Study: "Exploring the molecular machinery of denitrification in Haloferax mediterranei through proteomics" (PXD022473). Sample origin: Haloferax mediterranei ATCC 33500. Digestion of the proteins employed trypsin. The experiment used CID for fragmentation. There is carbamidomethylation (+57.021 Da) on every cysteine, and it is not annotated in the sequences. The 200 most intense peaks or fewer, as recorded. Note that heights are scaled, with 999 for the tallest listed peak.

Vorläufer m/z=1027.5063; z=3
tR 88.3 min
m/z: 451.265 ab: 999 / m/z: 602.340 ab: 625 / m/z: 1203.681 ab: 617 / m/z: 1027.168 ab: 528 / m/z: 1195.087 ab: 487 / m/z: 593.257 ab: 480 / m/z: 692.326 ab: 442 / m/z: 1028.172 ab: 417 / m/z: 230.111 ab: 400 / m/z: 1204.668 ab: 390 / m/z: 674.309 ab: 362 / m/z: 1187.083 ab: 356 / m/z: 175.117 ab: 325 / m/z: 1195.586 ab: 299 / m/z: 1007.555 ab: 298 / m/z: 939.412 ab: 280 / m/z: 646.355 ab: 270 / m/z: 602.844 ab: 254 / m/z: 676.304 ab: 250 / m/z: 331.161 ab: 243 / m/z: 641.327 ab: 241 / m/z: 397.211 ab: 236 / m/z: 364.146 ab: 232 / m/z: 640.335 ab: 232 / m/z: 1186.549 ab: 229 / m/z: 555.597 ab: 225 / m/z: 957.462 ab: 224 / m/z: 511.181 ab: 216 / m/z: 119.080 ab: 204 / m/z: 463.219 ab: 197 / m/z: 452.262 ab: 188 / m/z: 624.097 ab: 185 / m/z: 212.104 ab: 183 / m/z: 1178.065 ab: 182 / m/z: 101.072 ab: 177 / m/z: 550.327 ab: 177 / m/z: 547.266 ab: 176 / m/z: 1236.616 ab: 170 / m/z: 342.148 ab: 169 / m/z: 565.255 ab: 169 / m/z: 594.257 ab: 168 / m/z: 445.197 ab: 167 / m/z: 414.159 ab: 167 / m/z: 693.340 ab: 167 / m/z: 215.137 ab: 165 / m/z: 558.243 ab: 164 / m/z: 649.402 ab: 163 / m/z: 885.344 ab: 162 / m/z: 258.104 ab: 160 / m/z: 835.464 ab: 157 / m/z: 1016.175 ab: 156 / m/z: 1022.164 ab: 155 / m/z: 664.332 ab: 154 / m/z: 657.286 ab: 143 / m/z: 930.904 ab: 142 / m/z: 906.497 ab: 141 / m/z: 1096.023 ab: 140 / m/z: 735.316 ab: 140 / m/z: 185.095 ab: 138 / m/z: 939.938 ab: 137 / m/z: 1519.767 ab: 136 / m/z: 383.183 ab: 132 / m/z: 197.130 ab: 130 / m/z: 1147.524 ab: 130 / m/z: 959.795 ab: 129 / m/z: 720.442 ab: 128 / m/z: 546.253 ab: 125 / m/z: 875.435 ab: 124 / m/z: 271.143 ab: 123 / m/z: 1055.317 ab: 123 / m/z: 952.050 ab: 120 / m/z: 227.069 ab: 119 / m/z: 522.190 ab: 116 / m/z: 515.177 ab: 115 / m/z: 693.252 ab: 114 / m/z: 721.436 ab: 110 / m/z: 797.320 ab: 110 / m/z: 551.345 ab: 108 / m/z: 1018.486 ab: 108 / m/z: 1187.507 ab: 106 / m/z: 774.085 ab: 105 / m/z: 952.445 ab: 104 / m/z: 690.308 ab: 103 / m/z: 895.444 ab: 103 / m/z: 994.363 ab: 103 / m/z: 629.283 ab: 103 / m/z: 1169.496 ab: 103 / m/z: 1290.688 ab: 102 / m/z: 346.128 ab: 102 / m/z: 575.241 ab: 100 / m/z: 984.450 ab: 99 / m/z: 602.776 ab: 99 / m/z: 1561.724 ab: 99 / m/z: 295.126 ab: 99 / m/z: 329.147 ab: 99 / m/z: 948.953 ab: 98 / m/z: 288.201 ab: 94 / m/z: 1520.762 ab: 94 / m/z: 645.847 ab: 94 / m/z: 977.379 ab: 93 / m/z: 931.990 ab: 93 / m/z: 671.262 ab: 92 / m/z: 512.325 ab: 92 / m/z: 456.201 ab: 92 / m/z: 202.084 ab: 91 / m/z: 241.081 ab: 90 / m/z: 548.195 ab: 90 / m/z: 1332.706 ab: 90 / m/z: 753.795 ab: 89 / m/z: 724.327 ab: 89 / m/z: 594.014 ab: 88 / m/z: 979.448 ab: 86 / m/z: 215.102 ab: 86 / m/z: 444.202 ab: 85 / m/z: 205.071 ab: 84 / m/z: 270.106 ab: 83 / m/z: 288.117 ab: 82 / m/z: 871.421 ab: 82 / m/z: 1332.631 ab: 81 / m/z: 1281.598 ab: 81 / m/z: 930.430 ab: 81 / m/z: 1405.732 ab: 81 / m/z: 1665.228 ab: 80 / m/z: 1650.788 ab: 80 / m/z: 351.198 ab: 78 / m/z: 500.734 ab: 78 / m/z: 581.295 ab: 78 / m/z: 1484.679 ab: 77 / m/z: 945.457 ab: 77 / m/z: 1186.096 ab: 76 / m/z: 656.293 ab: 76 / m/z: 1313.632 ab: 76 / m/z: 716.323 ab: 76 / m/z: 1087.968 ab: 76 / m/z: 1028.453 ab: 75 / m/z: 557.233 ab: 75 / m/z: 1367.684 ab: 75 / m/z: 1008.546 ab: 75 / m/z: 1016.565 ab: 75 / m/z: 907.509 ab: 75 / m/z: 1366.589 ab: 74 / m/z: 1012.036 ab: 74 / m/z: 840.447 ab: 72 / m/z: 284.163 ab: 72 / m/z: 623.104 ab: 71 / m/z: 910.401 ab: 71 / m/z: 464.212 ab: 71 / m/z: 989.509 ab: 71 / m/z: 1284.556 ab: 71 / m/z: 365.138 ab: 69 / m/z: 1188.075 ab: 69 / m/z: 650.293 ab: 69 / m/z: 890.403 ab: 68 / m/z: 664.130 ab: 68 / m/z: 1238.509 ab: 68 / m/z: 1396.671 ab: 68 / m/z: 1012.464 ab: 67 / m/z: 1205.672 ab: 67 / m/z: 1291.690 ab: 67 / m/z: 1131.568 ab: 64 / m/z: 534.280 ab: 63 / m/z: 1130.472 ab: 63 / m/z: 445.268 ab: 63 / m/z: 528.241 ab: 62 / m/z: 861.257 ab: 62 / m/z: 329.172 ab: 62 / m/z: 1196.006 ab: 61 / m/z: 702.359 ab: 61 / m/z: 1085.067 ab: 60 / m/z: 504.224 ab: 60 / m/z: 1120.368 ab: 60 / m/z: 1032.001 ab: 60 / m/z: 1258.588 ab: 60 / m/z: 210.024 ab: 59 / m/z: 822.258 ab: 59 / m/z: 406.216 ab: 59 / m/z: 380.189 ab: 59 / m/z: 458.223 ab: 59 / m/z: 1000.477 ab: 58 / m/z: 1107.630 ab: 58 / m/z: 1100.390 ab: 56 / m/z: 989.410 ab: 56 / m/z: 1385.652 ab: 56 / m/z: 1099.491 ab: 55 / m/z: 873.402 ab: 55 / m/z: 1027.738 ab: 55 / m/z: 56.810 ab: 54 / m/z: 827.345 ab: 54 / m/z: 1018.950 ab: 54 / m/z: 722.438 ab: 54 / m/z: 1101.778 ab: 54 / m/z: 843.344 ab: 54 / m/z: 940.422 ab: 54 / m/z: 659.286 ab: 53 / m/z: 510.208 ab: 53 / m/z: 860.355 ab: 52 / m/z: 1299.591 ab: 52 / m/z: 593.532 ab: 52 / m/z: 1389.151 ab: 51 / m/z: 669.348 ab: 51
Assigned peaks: 175.117 [y1]; 288.201 [y2]; 451.265 [y3]; 550.327 [y4]; 649.402 [y5]; 720.442 [y6]; 835.464 [y7]; 906.497 [y8]; 1007.555 [y9]; 1203.681 [y11]; 602.340 [y11²⁺]; 1290.688 [y12]; 645.847 [y12²⁺]; 1519.767 [y14]; 875.435 [y16²⁺]; 931.990 [y17²⁺]; 1032.001 [y19²⁺]; 1096.023 [y20²⁺]; 1195.087 [y22²⁺]; 230.111 [b2]; 331.161 [b3]; 593.257 [b5]; 692.326 [b6]; 1018.486 [b9]; 1147.524 [b10]; 1561.724 [b14]; 1186.096 [y22-H2O²⁺]; 212.104 [b2-H2O]; 575.241 [b5-H2O]; 674.309 [b6-H2O]; 873.402 [b8-NH3]; 1000.477 [b9-H2O]; 1313.632 [b12-H2O]; 664.332 [a6]; 270.106 [int(TAD-H2O)]; 288.117 [int(TAD)]; 329.147 [int(QEA)]; 364.146 [int(TFD)]; 414.159 [int(DNSP)]; 463.219 [int(TFDV)]; 101.072 [imm. Q]; 594.257 [b5 13C]; 602.844 [y11²⁺ 13C]; 907.509 [y8 13C]; 1195.586 [y22²⁺ 13C]; 1291.690 [y12 13C]; 1520.762 [y14 13C]
Top candidate: TQTFDVPTQEAITEDNSPVTADAVVYIR - confident, 99%
Modifications: none | Chemical formula: C134H210N34O49 | Monoisotopic mass: 3079.4986 Da | Mass error: -0.5 ppm | Matched intensity: 37% | Cleavages seen: 21 of 27 | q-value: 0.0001 | Species: Haloferax mediterranei | Measured neutral mass: 3079.497 Da